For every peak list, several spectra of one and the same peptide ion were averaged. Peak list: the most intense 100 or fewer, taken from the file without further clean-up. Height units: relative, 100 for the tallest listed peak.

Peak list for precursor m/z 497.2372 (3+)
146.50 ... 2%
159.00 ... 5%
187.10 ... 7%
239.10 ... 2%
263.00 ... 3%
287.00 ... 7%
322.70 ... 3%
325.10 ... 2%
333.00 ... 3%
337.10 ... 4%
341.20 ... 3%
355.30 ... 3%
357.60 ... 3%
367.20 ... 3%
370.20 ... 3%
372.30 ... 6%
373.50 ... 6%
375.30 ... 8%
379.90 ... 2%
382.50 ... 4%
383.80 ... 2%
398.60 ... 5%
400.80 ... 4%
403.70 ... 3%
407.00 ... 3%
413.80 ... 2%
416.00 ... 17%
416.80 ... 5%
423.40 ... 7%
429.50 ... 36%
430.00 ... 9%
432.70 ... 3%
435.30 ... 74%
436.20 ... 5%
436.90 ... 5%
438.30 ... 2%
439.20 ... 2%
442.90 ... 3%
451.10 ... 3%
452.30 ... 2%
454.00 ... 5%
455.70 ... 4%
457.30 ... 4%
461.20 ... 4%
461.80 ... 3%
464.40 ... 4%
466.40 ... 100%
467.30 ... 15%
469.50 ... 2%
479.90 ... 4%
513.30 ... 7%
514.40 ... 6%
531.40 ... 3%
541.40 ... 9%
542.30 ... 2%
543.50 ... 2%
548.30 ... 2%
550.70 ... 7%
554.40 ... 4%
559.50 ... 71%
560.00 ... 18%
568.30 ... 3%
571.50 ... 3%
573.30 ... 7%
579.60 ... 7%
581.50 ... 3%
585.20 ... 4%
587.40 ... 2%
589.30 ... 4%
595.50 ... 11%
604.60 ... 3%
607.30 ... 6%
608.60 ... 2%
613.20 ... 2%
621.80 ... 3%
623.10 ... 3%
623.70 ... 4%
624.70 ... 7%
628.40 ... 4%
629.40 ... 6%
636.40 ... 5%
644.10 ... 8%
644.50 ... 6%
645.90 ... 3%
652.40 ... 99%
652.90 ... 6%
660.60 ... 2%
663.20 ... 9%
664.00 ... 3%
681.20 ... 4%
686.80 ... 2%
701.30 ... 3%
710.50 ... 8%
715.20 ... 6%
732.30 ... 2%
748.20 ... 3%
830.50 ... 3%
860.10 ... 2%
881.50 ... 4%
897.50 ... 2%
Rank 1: ADWWTSVAHFNR (prob. 99%)
PTMs: none
Molecular formula: C69H92N20O18
Cleavages seen: 5 of 11
Source protein: Pre-mRNA-splicing factor spp42 (spp42, O14187)
Protein positions: 770-781
Species: Schizosaccharomyces pombe
Explained peaks: 573.30 y4, 830.50 y7, 416.00 y7^2, 466.40 y8^2, 559.50 y9^2, 652.40 y10^2, 435.30 y10^3, 187.10 b2, 429.50 y10-H2O^3, 541.40 b4-H2O, 542.30 b4-H2O isotope

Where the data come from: Material from Schizosaccharomyces pombe was analysed. Peptide fragmentation: CID. Fragment tolerance: 0.5 m/z.